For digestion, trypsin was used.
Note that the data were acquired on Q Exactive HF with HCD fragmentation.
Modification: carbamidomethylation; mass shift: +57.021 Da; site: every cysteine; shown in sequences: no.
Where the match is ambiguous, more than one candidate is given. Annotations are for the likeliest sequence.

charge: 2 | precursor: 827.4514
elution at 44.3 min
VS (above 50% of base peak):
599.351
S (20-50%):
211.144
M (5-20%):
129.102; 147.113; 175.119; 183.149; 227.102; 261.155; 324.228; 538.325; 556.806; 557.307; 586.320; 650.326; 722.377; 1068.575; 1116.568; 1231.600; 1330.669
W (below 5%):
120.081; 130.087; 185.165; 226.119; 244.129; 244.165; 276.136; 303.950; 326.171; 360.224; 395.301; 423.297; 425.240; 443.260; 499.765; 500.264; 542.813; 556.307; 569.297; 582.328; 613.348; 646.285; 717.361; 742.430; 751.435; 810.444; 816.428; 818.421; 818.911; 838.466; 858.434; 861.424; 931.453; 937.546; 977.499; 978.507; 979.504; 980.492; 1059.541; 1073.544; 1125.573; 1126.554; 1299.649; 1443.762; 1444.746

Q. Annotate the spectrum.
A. 147.113 = y1+ | 261.155 = y2+ | 360.224 = y3+ | 586.320 = y5+ | 717.361 = y6+ | 816.428 = y7+ | 931.453 = y8+ | 1059.541 = y9+ | 1116.568 = y10+ | 1231.600 = y11+ | 1330.669 = y12+ | 1443.762 = y13+ | 722.377 = y13++ | 211.144 = b2+ | 324.228 = b3+ | 423.297 = b4+ | 538.325 = b5+ | 838.466 = b8+ | 1068.575 = b10+ | 129.102 = y1-H2O+ | 130.087 = y1-NH3+ | 244.129 = y2-NH3+ | 569.297 = y5-NH3+ | 183.149 = a2+ | 395.301 = a4+ | 227.102 = int. PE | 326.171 = int. PEV

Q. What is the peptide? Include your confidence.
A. PILVDGKDVMPEVNK
Posterior probability: 0.99

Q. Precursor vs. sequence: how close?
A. The calculated value is m/z 827.4476, and the resulting error is +4.5 ppm.

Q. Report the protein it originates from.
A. Glucose-6-phosphate isomerase (GPI, P06744), residues 110 to 124.